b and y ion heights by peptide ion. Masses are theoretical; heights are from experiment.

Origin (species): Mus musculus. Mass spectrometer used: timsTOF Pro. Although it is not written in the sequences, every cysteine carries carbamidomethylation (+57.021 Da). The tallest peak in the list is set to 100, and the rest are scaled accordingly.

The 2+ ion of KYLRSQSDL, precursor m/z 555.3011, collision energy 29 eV
334.161 65 y(3)
561.351 72 b(4)
648.383 76 b(5)
705.353 72 y(6)
776.441 74 b(6)
818.437 30 y(7)
863.473 100 b(7)
978.500 47 b(8)
981.500 95 y(8)

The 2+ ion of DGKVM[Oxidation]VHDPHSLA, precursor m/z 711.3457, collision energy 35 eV
301.151 31 b(3)
400.219 4 b(4)
427.230 33 y(4)
524.283 100 y(5)
547.254 25 b(5)
646.323 9 b(6)
776.369 39 y(7)
783.382 14 b(7)
875.437 19 y(8)
898.409 30 b(8)
1022.472 21 y(9)

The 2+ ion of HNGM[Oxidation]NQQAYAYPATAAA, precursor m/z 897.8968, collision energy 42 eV
333.177 100 y(4)
456.166 40 b(4)
501.267 69 y(6)
664.330 39 y(7)
735.367 58 y(8)
826.326 33 b(7)
897.363 31 b(8)
898.431 29 y(9)
1060.427 7 b(9)

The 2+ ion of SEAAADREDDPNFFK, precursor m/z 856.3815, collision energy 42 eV
359.156 35 b(4)
441.250 47 y(3)
652.345 100 y(5)
701.321 28 b(7)
767.372 39 y(6)
830.364 22 b(8)
945.391 22 b(9)
1060.418 42 b(10)

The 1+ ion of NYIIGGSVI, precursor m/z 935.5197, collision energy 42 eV
391.198 100 b(3)
432.245 80 y(5)
504.282 68 b(4)
545.329 70 y(6)
561.303 74 b(5)
618.325 80 b(6)
658.413 49 y(7)
705.357 87 b(7)
804.425 62 b(8)

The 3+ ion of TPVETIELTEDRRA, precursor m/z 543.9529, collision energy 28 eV
298.176 23 b(3)
402.257 33 y(3)
430.733 34 y(7)^2
495.254 29 y(8)^2
517.284 6 y(4)
528.266 27 b(5)
551.796 69 y(9)^2
602.320 88 y(10)^2
646.327 24 y(5)
666.841 83 y(11)^2
716.376 100 y(12)^2
747.374 13 y(6)
764.902 65 y(13)^2
989.501 37 y(8)

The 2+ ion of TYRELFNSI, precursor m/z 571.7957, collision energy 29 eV
333.177 52 y(3)
421.219 49 b(3)
550.262 16 b(4)
663.346 100 b(5)
810.414 55 b(6)
878.473 28 y(7)
924.457 40 b(7)
1011.489 14 b(8)
1041.536 27 y(8)

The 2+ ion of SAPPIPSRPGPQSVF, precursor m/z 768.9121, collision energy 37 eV
353.182 100 b(4)
466.266 36 b(5)
563.319 49 b(6)
650.351 67 b(7)
731.372 25 y(7)
806.452 39 b(8)
887.473 48 y(8)
1071.558 46 y(10)

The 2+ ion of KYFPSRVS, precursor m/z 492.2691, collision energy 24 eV
439.234 30 b(3)
448.251 41 y(4)
536.287 62 b(4)
545.304 100 y(5)
692.373 79 y(6)
779.420 33 b(6)
855.436 71 y(7)

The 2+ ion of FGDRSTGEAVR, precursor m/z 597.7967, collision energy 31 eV
320.124 83 b(3)
345.224 80 y(3)
476.225 55 b(4)
531.289 64 y(5)
632.336 100 y(6)
719.368 60 y(7)
721.326 67 b(7)
850.369 71 b(8)
921.406 31 b(9)
1020.474 77 b(10)

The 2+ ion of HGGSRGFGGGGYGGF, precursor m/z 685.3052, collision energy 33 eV
339.141 100 b(4)
443.193 44 y(4)
495.242 24 b(5)
500.214 34 y(5)
552.264 28 b(6)
557.235 40 y(6)
614.257 54 y(7)
671.278 37 y(8)
699.332 27 b(7)
756.354 23 b(8)
813.375 41 b(9)
870.397 31 b(10)
875.368 32 y(10)
927.418 78 b(11)
1090.481 58 b(12)

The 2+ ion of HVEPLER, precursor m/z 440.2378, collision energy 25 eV
366.177 51 b(3)
463.230 41 b(4)
514.298 68 y(4)
576.314 23 b(5)
643.341 97 y(5)
705.357 8 b(6)
742.409 100 y(6)

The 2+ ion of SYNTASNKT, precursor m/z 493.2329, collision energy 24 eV
365.146 100 b(3)
449.235 68 y(4)
466.193 30 b(4)
520.273 46 y(5)
537.230 51 b(5)
621.320 60 y(6)
735.363 93 y(7)
866.400 10 b(8)
898.427 36 y(8)

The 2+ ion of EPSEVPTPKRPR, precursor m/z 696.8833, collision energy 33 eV
428.273 81 y(3)
542.246 100 b(5)
740.346 40 b(7)
851.521 64 y(7)
950.589 92 y(8)